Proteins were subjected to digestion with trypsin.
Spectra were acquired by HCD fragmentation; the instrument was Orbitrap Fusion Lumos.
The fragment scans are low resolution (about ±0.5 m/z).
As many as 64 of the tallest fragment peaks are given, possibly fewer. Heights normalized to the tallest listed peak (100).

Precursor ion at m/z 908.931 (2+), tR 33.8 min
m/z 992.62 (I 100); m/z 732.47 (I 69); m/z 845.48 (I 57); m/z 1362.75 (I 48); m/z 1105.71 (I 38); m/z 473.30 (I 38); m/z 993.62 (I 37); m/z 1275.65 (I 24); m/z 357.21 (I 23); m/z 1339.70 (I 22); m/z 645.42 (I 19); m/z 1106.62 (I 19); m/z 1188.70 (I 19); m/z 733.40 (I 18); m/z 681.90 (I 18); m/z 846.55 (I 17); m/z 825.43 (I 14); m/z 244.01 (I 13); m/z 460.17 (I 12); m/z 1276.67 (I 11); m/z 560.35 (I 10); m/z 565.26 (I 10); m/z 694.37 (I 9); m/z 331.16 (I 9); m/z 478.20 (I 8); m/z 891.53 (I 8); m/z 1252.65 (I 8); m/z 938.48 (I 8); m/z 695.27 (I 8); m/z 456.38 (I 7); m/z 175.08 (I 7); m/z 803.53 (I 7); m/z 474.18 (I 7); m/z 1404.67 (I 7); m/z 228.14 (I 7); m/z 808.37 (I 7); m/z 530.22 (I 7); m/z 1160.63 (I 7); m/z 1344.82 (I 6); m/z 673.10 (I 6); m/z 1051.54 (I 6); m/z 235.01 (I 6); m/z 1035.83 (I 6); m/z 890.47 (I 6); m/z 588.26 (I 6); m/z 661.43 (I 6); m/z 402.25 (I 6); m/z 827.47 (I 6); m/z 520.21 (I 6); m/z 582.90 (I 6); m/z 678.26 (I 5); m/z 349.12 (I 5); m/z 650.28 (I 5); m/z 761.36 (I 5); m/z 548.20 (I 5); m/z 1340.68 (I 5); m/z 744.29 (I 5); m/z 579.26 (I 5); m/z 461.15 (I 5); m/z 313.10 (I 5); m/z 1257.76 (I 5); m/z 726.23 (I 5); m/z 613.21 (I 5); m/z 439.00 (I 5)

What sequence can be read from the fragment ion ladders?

The neutral mass of the precursor (m/z 908.931, 2+) is 1815.847 Da.

y ladder, starting at 19.018 for water plus a proton, read from the C-terminus:
y1 175.08: +156.06 = R
y(n) 402.25: +227.17 = a gap consistent with A + R, or K/Q + V, or L/I + N
y(n) 473.30: +71.05 = A
y(n) 588.26: +114.96 = D
y(n) 645.42: +57.16 = G
y(n) 732.47: +87.05 = S
y(n) 845.48: +113.01 = L/I
y(n) 992.62: +147.14 = F
y(n) 1105.71: +113.09 = L/I
y(n) 1252.65: +146.94 = maybe F, or M(+15.99)
y(n) 1339.70: +87.05 = S
MH+ - last y ion: 477.15 = a stretch that the mass alone does not identify

For the b series, read from the N-terminus and start from a proton (1.007):
b(n) 349.12: +348.11 = a stretch that the mass alone does not identify
b(n) 478.20: +129.08 = E
b(n) 565.26: +87.06 = S
b(n) 825.43: +260.17 = a gap consistent with E + M, or F + L/I, or L/I + M(+15.99), or P + Y

Partial sequence: <348.11>ES<146.94>LFLSGDA<227.17>R. Mass does not tell L from I, so L stands for either.

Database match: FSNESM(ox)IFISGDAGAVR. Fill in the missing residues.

FSN accounts for the 348.11 gap (calc. 348.143).
M(ox) accounts for the 146.94 gap (calc. 147.035).
GAV accounts for the 227.17 gap (calc. 227.127).
The peptide's calculated mass is 1815.846 Da.

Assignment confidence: 99%
Identified fragments:
| m/z | ion |
|---|---|
| 175.08 | y1 |
| 331.16 | b3-H2O |
| 349.12 | b3 |
| 402.25 | y4 |
| 456.38 | y5-NH3 |
| 460.17 | b4-H2O |
| 473.30 | y5 |
| 474.18 | y5 13C |
| 478.20 | b4 |
| 548.20 | b5-NH3 |
| 565.26 | b5 |
| 588.26 | y6 |
| 645.42 | y7 |
| 661.43 | y13-H2O²⁺ |
| 694.37 | b6-H2O |
| 732.47 | y8 |
| 733.40 | y8 13C |
| 808.37 | b7-NH3 |
| 825.43 | b7 |
| 827.47 | y9-H2O |
| 845.48 | y9 |
| 846.55 | y9 13C |
| 992.62 | y10 |
| 993.62 | y10 13C |
| 1105.71 | y11 |
| 1106.62 | y11 13C |
| 1252.65 | y12 |
| 1339.70 | y13 |
| 1340.68 | y13 13C |